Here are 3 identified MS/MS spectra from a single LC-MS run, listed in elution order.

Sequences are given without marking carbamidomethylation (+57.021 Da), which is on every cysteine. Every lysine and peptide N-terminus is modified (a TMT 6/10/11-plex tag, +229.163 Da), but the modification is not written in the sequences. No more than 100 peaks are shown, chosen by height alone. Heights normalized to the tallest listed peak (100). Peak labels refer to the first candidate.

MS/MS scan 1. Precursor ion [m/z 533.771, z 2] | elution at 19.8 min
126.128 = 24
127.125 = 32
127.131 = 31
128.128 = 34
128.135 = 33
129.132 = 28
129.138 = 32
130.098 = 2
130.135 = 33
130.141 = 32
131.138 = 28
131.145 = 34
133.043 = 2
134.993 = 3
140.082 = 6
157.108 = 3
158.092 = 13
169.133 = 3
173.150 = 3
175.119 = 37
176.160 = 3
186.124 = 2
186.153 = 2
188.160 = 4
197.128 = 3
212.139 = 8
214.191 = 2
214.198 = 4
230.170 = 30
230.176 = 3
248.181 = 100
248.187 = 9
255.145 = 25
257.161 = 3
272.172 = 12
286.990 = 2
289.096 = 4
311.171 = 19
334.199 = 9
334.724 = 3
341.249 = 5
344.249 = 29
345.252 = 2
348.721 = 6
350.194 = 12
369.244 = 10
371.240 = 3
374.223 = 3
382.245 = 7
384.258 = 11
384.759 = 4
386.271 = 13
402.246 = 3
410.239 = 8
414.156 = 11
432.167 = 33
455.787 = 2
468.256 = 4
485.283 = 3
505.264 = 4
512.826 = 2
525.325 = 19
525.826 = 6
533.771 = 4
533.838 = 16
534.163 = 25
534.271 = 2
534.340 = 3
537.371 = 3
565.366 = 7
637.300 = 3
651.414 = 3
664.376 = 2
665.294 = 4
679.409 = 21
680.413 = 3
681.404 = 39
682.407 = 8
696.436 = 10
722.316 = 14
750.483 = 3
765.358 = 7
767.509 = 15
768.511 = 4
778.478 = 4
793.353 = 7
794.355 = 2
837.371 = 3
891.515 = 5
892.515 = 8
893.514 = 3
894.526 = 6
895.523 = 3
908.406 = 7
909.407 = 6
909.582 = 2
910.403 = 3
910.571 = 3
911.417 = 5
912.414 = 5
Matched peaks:
* 175.119 = y1
* 402.246 = y4
* 374.223 = b2
* 505.264 = b3
* 665.294 = b4
* 722.316 = b5
* 793.353 = b6
* 157.108 = y1-H2O
* 158.092 = y1-NH3
* 257.161 = y2-NH3
* 637.300 = a4
* 765.358 = a6
* 533.771 = p(2+)
* 133.043 = C(cam) immonium
* 230.170 = intact tag
* 126.128 = reporter ion
* 127.125 = reporter ion
* 127.131 = reporter ion
* 128.128 = reporter ion
* 128.135 = reporter ion
* 129.132 = reporter ion
* 129.138 = reporter ion
* 130.135 = reporter ion
* 130.141 = reporter ion
* 131.138 = reporter ion
* 131.145 = reporter ion
* 534.271 = p(2+) iso1
* 794.355 = b6 iso1
Leading candidate: GSMCGAVR (fairly confident)
Calculated monoisotopic mass: 1065.5262 Da
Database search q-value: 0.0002
Another precursor seems to contribute: RPVNVPR/2 at m/z 533.84, with y2 272.172, y3 371.240, y4 485.283, y6 681.404, b4 696.436

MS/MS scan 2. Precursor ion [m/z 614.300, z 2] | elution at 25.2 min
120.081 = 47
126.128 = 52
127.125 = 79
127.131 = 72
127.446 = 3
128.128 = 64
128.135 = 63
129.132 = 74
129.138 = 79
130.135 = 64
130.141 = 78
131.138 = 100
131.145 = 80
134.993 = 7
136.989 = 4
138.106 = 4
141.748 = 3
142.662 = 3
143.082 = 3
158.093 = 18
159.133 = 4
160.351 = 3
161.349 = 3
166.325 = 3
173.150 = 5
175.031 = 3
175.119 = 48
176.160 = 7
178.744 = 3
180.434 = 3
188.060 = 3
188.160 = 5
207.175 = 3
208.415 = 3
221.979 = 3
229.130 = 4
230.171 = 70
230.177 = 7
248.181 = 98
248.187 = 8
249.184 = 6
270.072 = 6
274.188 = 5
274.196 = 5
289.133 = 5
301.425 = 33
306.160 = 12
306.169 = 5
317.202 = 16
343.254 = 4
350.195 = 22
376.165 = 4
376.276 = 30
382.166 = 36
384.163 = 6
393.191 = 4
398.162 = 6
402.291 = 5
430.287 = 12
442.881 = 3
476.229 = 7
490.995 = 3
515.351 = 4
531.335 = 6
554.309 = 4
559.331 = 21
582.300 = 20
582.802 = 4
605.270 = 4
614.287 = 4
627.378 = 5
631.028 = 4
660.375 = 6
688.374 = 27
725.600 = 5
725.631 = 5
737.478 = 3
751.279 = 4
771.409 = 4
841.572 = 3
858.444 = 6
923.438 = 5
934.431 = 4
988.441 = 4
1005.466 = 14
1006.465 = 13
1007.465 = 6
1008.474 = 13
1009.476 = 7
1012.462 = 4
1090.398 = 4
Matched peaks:
* 175.119 = y1
* 306.160 = y2
* 393.191 = y3
* 317.202 = b1
* 430.287 = b2
* 559.331 = b3
* 688.374 = b4
* 158.093 = y1-NH3
* 289.133 = y2-NH3
* 376.165 = y3-NH3
* 476.229 = y4-CH4SO
* 605.270 = y5-CH4SO
* 771.409 = b5-CH4SO
* 858.444 = b6-CH4SO
* 402.291 = a2
* 531.335 = a3
* 660.375 = a4
* 582.300 = p-CH4SO(2+)
* 230.171 = intact tag
* 126.128 = reporter ion
* 127.125 = reporter ion
* 127.131 = reporter ion
* 128.128 = reporter ion
* 128.135 = reporter ion
* 129.132 = reporter ion
* 129.138 = reporter ion
* 130.135 = reporter ion
* 130.141 = reporter ion
* 131.138 = reporter ion
* 131.145 = reporter ion
* 582.802 = p-CH4SO(2+) iso1
Leading candidate: SLEEM[Oxidation]SMR (confident)
Calculated monoisotopic mass: 1226.5838 Da
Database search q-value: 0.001

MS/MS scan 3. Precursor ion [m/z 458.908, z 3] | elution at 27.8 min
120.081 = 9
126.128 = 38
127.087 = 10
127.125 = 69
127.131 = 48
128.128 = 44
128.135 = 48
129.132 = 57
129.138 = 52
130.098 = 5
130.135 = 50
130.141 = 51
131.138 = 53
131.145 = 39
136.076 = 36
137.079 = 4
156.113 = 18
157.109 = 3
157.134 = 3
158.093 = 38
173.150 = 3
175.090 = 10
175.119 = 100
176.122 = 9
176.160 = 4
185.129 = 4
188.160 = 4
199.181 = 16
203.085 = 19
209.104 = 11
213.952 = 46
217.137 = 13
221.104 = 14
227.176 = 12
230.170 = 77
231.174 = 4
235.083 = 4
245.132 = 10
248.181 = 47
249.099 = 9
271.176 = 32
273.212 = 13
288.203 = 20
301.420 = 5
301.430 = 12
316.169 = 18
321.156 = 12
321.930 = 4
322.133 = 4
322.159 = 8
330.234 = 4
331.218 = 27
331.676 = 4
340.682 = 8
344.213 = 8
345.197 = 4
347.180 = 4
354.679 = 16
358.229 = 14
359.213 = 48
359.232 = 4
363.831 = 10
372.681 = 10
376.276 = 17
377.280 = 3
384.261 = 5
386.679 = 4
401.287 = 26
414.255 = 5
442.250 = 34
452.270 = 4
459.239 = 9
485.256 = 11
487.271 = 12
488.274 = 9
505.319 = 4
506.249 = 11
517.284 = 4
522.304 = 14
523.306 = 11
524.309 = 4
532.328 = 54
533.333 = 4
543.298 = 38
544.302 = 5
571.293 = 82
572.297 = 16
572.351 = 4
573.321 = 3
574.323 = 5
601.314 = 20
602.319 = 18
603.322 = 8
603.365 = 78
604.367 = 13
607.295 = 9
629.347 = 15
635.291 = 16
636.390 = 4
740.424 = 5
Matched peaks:
* 175.119 = y1
* 288.203 = y2
* 401.287 = y3
* 532.328 = y4
* 603.365 = y5
* 740.424 = y6
* 359.213 = b1
* 506.249 = b2
* 635.291 = b3
* 386.679 = b4(2+)
* 157.109 = y1-H2O
* 158.093 = y1-NH3
* 271.176 = y2-NH3
* 384.261 = y3-NH3
* 442.250 = b2-CH4SO
* 571.293 = b3-CH4SO
* 331.218 = a1
* 607.295 = a3
* 316.169 = AML internal
* 230.170 = intact tag
* 126.128 = reporter ion
* 127.125 = reporter ion
* 127.131 = reporter ion
* 128.128 = reporter ion
* 128.135 = reporter ion
* 129.132 = reporter ion
* 129.138 = reporter ion
* 130.135 = reporter ion
* 130.141 = reporter ion
* 131.138 = reporter ion
* 131.145 = reporter ion
* 176.122 = y1 iso1
* 231.174 = intact tag iso1
* 533.333 = y4 iso1
* 572.297 = b3-CH4SO iso1
* 604.367 = y5 iso1
Leading candidate: EM[Oxidation]EHAMLIR (confident)
Calculated monoisotopic mass: 1373.6998 Da
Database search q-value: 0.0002

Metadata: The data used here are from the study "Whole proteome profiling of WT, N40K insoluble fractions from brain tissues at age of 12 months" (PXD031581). Species of origin: Mus musculus. Hippocampus extracted with RIPA; insoluble pellet in 8 M urea/2% SDS, in-gel digestion, TMT labeling, basic pH RP-HPLC into 80 fractions, 2.5 h C18 nanoLC gradient, Q Exactive HF data-dependent MS/MS. Sample conditions: run type: fraction series; material: hippocampus; time: 12 months of age; extract: RIPA-insoluble fraction (8 M urea, 2% SDS); tmt mix: wild type and N40K transgenic; fraction: 36. The digesting enzyme was trypsin. The instrument in this experiment was Q Exactive HF; ions were fragmented by HCD.